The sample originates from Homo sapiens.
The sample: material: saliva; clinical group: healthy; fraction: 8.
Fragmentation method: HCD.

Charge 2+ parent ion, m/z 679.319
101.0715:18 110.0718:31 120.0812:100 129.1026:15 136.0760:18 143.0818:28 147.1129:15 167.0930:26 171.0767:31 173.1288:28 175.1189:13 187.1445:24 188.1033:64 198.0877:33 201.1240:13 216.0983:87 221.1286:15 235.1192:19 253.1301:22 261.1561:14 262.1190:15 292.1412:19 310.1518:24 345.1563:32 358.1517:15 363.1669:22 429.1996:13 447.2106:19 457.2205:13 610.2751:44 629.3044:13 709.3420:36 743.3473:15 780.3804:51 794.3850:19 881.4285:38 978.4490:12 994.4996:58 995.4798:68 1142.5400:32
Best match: NTFNTAVYHPHG (99%)
PTMs: none | Explained intensity: 66% | Backbone bonds with an ion: 8 of 11 | From protein: Mucin-21 (MUC21, Q5SSG8) | Organism: Homo sapiens | Order not shown by the fragments: N1-T2, P10-G12
Labelled peaks:
110.0718 imm H
120.0812 imm F
136.0760 imm Y
188.1033 a2
198.0877 b2-H2O
216.0983 b2
235.1192 HP internal
262.1190 FN internal
292.1412 y3-H2O
310.1518 y3
345.1563 b3-H2O
363.1669 b3
429.1996 y4-H2O
447.2106 y4
610.2751 y5
709.3420 y6
780.3804 y7
881.4285 y8
978.4490 y9-NH3
995.4798 y9
1142.5400 y10